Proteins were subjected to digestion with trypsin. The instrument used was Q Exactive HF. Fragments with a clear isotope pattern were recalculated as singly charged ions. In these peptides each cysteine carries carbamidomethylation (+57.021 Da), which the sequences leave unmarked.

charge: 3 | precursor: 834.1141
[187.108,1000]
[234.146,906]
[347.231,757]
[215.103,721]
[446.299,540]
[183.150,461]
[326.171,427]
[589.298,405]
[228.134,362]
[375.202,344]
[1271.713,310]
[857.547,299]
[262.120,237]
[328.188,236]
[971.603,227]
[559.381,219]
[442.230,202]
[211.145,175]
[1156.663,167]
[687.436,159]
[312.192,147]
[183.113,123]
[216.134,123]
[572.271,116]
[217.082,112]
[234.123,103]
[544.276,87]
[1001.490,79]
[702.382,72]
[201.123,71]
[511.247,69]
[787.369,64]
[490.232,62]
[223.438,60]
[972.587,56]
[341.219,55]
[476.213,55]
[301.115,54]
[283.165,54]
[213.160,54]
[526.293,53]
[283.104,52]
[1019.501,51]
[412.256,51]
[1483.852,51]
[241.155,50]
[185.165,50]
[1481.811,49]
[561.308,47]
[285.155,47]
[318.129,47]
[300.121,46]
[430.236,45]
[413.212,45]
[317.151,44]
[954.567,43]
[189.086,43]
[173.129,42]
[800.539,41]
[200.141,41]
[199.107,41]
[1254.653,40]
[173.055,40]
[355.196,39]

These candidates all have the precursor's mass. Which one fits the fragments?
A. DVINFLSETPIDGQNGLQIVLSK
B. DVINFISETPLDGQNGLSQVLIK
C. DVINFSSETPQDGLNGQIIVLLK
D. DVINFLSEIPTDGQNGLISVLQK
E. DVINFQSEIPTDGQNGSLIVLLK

DVINFLSETPIDGQNGLQIVLSK (A). The matched b and y ions number 17 for A, 13 for B, 4 for C, 11 for D and 4 for E.

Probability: 99%
Assigned peaks: 234.15 y2 +SK, 347.23 y3 +L, 446.30 y4 +V, 559.38 y5 +I, 687.44 y6 +Q, 800.54 y7 +L, 857.55 y8 +G, 971.60 y9 +N, 1156.66 y11 +GQ, 1271.71 y12 +D, 1481.81 y14 +PI, 215.10 b2 +DV, 328.19 b3 +I, 442.23 b4 +N, 589.30 b5 +F, 702.38 b6 +L, 1019.50 b9 +SET, 216.13 y2-H2O, 954.57 y9-NH3, 1254.65 y12-NH3, 572.27 b5-NH3, 1001.49 b9-H2O, 187.11 a2, 561.31 a5, 173.06 internal-DG, 173.13 internal-LS-CO, 183.11 internal-LS-H2O, 183.15 internal-PI-CO, 185.17 internal-VI-CO, 189.09 internal-SE-CO, 199.11 internal-TP, 200.14 internal-IN-CO, 201.12 internal-LS, 211.15 internal-PI, 213.16 internal-VI, 217.08 internal-SE, 228.13 internal-IN, 234.12 internal-NF-CO, 262.12 internal-NF, 285.16 internal-NGL, 300.12 internal-SET-H2O, 301.12 internal-DGQ, 312.19 internal-TPI, 318.13 internal-SET, 326.17 internal-PID, 341.22 internal-QIV, 375.20 internal-INF, 412.26 internal-GLQI, 413.21 internal-QNGL